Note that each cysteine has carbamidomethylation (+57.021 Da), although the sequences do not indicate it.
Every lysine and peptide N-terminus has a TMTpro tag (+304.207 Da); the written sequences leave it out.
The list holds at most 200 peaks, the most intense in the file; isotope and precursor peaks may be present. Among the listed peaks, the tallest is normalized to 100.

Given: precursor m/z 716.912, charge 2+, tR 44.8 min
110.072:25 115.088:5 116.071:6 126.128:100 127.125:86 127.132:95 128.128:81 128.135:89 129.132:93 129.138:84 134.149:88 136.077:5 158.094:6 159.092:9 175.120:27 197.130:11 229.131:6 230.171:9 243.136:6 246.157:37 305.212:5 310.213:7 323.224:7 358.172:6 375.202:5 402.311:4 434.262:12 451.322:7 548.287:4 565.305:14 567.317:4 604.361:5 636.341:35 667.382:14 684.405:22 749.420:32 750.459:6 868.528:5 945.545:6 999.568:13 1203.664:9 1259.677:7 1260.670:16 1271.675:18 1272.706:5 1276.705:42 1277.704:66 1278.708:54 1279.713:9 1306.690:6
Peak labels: 126.128 -> reporter ion, 127.125 -> reporter ion, 127.132 -> reporter ion, 128.128 -> reporter ion, 128.135 -> reporter ion, 129.132 -> reporter ion, 129.138 -> reporter ion, 134.149 -> reporter ion, 158.094 -> y1-NH3, 175.120 -> y1, 197.130 -> int(PV), 229.131 -> y2-NH3, 243.136 -> int(LE), 246.157 -> y2, 310.213 -> int(IPV), 358.172 -> y3-NH3, 375.202 -> y3, 434.262 -> b1, 565.305 -> b2, 636.341 -> b3, 667.382 -> y6-NH3, 684.405 -> y6, 749.420 -> b4, 868.528 -> y8, 945.545 -> b6, 999.568 -> y9
Candidate: EMAIPVLEAR (99%)
Mods: only the fixed ones | Calculated mass: 1431.8080 Da | Bond coverage: 8 of 9 | Residues the ladder does not order: P5-V6

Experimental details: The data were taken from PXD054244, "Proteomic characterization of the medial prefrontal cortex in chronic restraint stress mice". The specimen is from Mus musculus. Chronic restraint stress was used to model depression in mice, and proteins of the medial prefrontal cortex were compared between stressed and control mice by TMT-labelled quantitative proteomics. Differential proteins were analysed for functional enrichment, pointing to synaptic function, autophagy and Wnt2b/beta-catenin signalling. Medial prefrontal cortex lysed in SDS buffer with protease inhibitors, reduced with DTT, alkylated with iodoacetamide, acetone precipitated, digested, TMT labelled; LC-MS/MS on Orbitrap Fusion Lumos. Cleaved with trypsin. The data come from Orbitrap Fusion Lumos.